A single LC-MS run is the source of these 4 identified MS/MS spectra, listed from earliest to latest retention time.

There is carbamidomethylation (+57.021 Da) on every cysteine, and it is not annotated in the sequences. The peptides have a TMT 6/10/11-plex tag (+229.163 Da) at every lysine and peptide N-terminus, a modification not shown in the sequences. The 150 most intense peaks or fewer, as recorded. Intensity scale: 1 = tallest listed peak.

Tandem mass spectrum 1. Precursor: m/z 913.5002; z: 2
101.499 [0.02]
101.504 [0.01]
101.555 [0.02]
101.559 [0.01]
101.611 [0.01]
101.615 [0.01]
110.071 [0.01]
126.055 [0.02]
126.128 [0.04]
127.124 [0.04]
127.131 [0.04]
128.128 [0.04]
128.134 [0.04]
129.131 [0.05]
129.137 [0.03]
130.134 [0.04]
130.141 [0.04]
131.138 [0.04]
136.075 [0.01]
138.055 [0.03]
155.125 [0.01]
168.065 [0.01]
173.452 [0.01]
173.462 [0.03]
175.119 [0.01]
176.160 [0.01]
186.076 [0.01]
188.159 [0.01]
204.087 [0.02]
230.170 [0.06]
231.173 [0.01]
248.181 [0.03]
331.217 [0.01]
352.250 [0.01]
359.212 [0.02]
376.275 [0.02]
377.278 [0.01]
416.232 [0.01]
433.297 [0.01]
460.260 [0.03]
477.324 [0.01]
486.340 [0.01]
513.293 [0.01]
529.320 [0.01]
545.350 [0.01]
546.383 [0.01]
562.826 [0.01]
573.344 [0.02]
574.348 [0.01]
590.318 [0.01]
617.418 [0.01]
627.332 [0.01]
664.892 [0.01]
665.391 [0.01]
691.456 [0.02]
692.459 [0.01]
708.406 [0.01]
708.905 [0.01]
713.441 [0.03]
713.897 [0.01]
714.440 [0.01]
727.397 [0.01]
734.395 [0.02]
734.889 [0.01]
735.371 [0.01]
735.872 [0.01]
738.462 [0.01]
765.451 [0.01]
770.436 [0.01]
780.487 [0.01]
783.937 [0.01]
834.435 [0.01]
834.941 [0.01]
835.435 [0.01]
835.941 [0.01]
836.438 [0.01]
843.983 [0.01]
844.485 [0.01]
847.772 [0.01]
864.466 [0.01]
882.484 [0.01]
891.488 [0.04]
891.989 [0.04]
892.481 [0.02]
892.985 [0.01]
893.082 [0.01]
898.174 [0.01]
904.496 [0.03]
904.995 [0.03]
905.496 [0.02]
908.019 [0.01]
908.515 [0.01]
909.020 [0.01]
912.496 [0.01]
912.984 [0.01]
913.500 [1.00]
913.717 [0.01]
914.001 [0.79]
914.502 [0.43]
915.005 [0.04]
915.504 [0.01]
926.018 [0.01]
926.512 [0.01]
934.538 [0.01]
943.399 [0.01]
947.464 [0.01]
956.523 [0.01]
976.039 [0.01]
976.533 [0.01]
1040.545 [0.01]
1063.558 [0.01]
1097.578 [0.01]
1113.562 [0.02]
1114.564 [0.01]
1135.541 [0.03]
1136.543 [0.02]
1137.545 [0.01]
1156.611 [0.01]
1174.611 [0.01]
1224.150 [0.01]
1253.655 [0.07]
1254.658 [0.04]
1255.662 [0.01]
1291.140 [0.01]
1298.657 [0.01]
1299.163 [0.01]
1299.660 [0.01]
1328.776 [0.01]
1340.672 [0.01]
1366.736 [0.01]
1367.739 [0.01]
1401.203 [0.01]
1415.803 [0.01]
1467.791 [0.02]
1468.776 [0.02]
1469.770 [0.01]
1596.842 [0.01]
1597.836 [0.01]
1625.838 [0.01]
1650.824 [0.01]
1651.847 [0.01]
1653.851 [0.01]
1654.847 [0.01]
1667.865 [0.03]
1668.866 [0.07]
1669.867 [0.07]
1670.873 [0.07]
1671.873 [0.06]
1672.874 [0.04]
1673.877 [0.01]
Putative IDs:
1. ETLPAEQDLTTK plus a sodium ion in place of a proton (+21.982 Da), site not determined [0.90]
Peak annotations:
m/z 376.275: y1
m/z 477.324: y2
m/z 691.456: y4
m/z 956.523: y6
m/z 1156.611: y8
m/z 1253.655: y9
m/z 627.332: y9++
m/z 1366.736: y10
m/z 1467.791: y11
m/z 734.395: y11++
m/z 359.212: b1
m/z 460.260: b2
m/z 573.344: b3
m/z 1135.541: b8
m/z 331.217: a1
m/z 545.350: a3
m/z 904.496: precursor-H2O++
m/z 913.500: precursor++
m/z 230.170: tag ion
m/z 126.128: tag reporter
m/z 127.124: tag reporter
m/z 127.131: tag reporter
m/z 128.128: tag reporter
m/z 128.134: tag reporter
m/z 129.131: tag reporter
m/z 129.137: tag reporter
m/z 130.134: tag reporter
m/z 130.141: tag reporter
m/z 131.138: tag reporter
m/z 231.173: tag ion 13C
m/z 377.278: y1 13C
m/z 574.348: b3 13C
m/z 692.459: y4 13C
m/z 904.995: precursor-H2O++ 13C
m/z 905.496: precursor-H2O++ 13C2
m/z 914.001: precursor++ 13C
m/z 914.502: precursor++ 13C2
m/z 915.005: precursor++ 13C3
m/z 1136.543: b8 13C
m/z 1137.545: b8 13C2
m/z 1254.658: y9 13C
m/z 1255.662: y9 13C2
m/z 1367.739: y10 13C

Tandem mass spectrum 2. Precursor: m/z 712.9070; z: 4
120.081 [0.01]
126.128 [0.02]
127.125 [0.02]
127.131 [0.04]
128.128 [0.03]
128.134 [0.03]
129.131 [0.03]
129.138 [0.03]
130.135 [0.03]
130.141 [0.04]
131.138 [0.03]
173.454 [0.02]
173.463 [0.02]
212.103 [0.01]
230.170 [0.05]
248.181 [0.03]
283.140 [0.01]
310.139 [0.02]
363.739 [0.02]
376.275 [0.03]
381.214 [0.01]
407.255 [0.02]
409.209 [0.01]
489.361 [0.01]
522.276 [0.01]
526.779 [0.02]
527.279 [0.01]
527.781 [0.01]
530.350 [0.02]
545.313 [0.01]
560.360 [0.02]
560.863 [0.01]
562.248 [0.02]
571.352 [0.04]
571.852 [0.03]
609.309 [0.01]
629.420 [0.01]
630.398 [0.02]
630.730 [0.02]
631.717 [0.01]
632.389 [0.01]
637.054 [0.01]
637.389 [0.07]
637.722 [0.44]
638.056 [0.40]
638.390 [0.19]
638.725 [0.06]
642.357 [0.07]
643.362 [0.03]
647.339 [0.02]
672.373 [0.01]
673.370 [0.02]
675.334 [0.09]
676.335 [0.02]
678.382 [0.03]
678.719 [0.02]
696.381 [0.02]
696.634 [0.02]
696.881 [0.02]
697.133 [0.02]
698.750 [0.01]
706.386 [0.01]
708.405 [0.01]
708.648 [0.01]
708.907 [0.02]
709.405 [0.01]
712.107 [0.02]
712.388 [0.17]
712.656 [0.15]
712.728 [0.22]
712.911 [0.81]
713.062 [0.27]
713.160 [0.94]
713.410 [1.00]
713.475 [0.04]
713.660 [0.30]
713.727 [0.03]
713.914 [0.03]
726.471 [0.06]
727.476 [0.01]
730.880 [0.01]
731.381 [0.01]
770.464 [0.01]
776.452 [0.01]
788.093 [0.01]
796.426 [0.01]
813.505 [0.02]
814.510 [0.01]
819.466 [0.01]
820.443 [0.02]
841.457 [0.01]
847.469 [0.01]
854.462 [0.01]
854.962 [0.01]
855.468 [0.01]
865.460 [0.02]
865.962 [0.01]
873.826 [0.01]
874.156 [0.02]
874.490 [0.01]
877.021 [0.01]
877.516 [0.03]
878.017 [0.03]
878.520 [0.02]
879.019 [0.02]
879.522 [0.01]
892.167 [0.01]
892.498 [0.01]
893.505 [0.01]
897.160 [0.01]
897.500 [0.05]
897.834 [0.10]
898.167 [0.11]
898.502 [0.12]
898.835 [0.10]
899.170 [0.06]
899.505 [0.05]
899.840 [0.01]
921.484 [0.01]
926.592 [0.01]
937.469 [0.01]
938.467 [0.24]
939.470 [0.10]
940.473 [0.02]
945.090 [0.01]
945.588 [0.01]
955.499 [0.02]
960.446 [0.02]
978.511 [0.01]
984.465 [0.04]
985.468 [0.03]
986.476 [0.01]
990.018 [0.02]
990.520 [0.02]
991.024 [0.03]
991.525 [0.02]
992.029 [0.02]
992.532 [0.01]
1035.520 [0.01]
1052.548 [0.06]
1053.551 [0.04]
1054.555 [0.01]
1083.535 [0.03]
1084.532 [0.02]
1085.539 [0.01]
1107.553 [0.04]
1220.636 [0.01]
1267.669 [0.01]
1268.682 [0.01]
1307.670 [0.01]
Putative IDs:
1. YESLTDPSKLDSGKELK with a sodium ion in place of a proton (+21.982 Da); the site is not settled [0.90]
Peak annotations:
m/z 376.275: y1
m/z 489.361: y2
m/z 560.360: y6++
m/z 637.722: y11+++
m/z 776.452: y15+++
m/z 819.466: y16+++
m/z 522.276: b2
m/z 609.309: b3
m/z 938.467: b6
m/z 1035.520: b7
m/z 865.460: b11++
m/z 708.405: precursor-H2O++++
m/z 708.648: precursor-NH3++++
m/z 712.911: precursor++++
m/z 230.170: tag ion
m/z 126.128: tag reporter
m/z 127.125: tag reporter
m/z 127.131: tag reporter
m/z 128.128: tag reporter
m/z 128.134: tag reporter
m/z 129.131: tag reporter
m/z 129.138: tag reporter
m/z 130.135: tag reporter
m/z 130.141: tag reporter
m/z 131.138: tag reporter
m/z 560.863: y6++ 13C
m/z 638.056: y11+++ 13C
m/z 638.390: y11+++ 13C2
m/z 638.725: y11+++ 13C3
m/z 713.160: precursor++++ 13C
m/z 713.410: precursor++++ 13C2
m/z 713.660: precursor++++ 13C3
m/z 865.962: b11++ 13C
m/z 939.470: b6 13C
m/z 940.473: b6 13C2

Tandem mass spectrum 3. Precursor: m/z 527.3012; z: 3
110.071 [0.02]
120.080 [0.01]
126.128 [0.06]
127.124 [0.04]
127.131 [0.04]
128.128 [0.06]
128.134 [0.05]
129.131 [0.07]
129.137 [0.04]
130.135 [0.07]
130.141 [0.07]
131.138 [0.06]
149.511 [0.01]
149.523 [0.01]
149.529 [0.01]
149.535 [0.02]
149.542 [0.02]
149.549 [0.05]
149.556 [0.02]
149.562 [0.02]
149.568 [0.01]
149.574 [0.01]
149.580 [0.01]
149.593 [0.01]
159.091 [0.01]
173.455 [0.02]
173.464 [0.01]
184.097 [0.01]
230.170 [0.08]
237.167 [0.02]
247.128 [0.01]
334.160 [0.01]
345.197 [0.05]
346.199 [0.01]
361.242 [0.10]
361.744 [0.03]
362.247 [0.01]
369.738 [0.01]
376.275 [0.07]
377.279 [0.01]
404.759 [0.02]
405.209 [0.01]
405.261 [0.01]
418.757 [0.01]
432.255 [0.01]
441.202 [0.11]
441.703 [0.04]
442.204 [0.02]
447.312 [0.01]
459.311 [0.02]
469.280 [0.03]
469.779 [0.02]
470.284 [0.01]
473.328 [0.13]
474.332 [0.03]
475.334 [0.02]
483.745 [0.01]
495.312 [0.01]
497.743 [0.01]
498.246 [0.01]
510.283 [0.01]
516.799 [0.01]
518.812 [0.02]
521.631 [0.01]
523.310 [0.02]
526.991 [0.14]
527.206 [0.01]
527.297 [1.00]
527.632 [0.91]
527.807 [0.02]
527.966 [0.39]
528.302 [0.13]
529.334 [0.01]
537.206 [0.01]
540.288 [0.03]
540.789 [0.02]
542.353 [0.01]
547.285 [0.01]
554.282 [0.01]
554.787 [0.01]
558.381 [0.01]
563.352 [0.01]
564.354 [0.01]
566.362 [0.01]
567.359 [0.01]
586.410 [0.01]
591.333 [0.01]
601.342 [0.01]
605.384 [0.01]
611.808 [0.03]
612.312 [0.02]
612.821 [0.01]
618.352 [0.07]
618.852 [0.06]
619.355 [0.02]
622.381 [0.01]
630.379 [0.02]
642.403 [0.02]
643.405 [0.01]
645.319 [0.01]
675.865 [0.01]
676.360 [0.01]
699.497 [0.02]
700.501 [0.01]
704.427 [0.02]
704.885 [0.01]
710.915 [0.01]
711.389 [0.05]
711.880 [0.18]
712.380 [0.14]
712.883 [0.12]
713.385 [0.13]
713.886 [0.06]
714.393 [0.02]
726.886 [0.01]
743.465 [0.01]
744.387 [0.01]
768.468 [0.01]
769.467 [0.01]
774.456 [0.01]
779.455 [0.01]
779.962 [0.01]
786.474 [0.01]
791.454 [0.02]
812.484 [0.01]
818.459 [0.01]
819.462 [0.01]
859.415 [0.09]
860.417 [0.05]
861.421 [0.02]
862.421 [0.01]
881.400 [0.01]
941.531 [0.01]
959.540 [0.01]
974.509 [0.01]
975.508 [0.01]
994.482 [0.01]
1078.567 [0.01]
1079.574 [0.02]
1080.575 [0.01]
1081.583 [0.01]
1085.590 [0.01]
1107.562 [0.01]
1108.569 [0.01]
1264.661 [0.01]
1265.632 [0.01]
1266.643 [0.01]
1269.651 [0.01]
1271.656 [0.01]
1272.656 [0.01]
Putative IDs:
1. DWNVDLIPK with a sodium ion in place of a proton (+21.982 Da) (unlocalised) [0.90]
Peak annotations:
m/z 376.275: y1
m/z 473.328: y2
m/z 237.167: y2++
m/z 586.410: y3
m/z 699.497: y4
m/z 418.757: y5++
m/z 618.352: y8++
m/z 345.197: b1
m/z 645.319: b3
m/z 744.387: b4
m/z 881.400: b5
m/z 994.482: b6
m/z 1107.562: b7
m/z 516.799: y7-NH3++
m/z 1079.574: a7
m/z 527.297: precursor+++
m/z 537.206: internal WNVD[Cation:Na]
m/z 159.091: imm W
m/z 230.170: tag ion
m/z 126.128: tag reporter
m/z 127.124: tag reporter
m/z 127.131: tag reporter
m/z 128.128: tag reporter
m/z 128.134: tag reporter
m/z 129.131: tag reporter
m/z 129.137: tag reporter
m/z 130.135: tag reporter
m/z 130.141: tag reporter
m/z 131.138: tag reporter
m/z 346.199: b1 13C
m/z 377.279: y1 13C
m/z 474.332: y2 13C
m/z 475.334: y2 13C2
m/z 527.632: precursor+++ 13C
m/z 527.966: precursor+++ 13C2
m/z 528.302: precursor+++ 13C3
m/z 618.852: y8++ 13C
m/z 619.355: y8++ 13C2
m/z 700.501: y4 13C
m/z 1080.575: a7 13C
m/z 1081.583: a7 13C2
m/z 1108.569: b7 13C

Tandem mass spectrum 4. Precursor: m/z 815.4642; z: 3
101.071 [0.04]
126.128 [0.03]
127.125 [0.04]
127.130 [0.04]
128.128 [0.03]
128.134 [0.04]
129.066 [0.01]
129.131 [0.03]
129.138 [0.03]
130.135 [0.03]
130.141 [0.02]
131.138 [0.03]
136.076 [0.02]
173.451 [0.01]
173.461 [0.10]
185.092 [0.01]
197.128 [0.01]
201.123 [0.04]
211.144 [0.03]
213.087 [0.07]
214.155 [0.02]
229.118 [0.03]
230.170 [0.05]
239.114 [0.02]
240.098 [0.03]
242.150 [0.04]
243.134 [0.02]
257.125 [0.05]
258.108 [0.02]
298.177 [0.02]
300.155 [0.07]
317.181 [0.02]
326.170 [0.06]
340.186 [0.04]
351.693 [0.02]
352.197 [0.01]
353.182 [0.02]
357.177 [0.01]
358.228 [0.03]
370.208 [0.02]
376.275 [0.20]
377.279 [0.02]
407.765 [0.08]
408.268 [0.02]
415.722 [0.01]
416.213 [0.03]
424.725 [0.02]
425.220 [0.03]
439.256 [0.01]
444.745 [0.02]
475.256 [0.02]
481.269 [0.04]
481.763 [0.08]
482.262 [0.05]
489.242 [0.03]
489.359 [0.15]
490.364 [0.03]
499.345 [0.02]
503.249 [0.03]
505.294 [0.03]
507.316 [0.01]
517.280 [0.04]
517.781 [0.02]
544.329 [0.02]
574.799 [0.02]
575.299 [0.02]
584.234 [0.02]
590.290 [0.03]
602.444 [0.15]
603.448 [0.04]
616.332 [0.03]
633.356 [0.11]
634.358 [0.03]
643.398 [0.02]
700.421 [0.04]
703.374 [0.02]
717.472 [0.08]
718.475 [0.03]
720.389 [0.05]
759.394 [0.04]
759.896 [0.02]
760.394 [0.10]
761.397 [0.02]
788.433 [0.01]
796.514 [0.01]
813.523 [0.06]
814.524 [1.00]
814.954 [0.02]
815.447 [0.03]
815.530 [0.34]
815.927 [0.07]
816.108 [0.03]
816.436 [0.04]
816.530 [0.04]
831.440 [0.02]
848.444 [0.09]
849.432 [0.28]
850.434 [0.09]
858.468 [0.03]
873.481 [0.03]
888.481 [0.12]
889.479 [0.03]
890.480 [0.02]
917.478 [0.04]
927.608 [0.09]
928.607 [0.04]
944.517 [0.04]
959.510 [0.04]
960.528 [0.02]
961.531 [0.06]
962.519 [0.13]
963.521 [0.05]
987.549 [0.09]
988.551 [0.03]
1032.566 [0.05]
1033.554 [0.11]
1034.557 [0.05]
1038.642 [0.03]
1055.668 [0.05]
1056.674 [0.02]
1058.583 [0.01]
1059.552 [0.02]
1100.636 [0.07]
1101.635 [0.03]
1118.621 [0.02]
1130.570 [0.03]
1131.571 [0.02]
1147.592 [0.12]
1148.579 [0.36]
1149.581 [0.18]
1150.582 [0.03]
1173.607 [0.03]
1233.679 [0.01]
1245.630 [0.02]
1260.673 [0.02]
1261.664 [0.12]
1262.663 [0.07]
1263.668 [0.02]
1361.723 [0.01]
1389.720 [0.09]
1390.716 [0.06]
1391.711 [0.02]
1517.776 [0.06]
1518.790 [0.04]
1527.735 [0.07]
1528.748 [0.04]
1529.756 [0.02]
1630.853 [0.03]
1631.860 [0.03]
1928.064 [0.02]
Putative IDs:
1. QFQSQ[Deamidated]LADLQQLPDILK [0.95]
Peak annotations:
m/z 376.275: y1
m/z 489.359: y2
m/z 602.444: y3
m/z 717.472: y4
m/z 407.765: y5++
m/z 927.608: y6
m/z 1055.668: y7
m/z 358.228: b1
m/z 505.294: b2
m/z 633.356: b3
m/z 720.389: b4
m/z 849.432: b5
m/z 962.519: b6
m/z 1033.554: b7
m/z 1148.579: b8
m/z 1261.664: b9
m/z 1389.720: b10
m/z 1517.776: b11
m/z 1630.853: b12
m/z 796.514: y5-H2O
m/z 1038.642: y7-NH3
m/z 616.332: b3-NH3
m/z 1130.570: b8-H2O
m/z 1361.723: a10
m/z 185.092: internal PD-CO
m/z 201.123: internal DL-CO
m/z 211.144: internal LP
m/z 213.087: internal PD
m/z 214.155: internal LQ-CO
m/z 229.118: internal DL
m/z 242.150: internal LQ
m/z 243.134: internal Q[Deamidated]L
m/z 257.125: internal QQ
m/z 300.155: internal LAD
m/z 326.170: internal LPD
m/z 357.177: internal DLQ
m/z 370.208: internal LQQ
m/z 439.256: internal LPDI
m/z 101.071: imm Q
m/z 230.170: tag ion
m/z 126.128: tag reporter
m/z 127.125: tag reporter
m/z 127.130: tag reporter
m/z 128.128: tag reporter
m/z 128.134: tag reporter
m/z 129.131: tag reporter
m/z 129.138: tag reporter
m/z 130.135: tag reporter
m/z 130.141: tag reporter
m/z 131.138: tag reporter
m/z 377.279: y1 13C
m/z 408.268: y5++ 13C
m/z 490.364: y2 13C
m/z 603.448: y3 13C
m/z 634.358: b3 13C
m/z 718.475: y4 13C
m/z 850.434: b5 13C
m/z 928.607: y6 13C
m/z 963.521: b6 13C
m/z 1034.557: b7 13C
m/z 1056.674: y7 13C
m/z 1131.571: b8-H2O 13C
m/z 1149.581: b8 13C
m/z 1150.582: b8 13C2
m/z 1262.663: b9 13C
m/z 1263.668: b9 13C2
m/z 1390.716: b10 13C
m/z 1391.711: b10 13C2
m/z 1518.790: b11 13C
m/z 1631.860: b12 13C

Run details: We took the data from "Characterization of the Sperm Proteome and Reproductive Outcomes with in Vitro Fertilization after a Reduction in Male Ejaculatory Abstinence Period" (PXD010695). Taxon: Homo sapiens. Experimental condition: material: sperm from semen; clinical group: normal. The protease used was trypsin. Note that the data were acquired on Orbitrap Fusion with HCD fragmentation.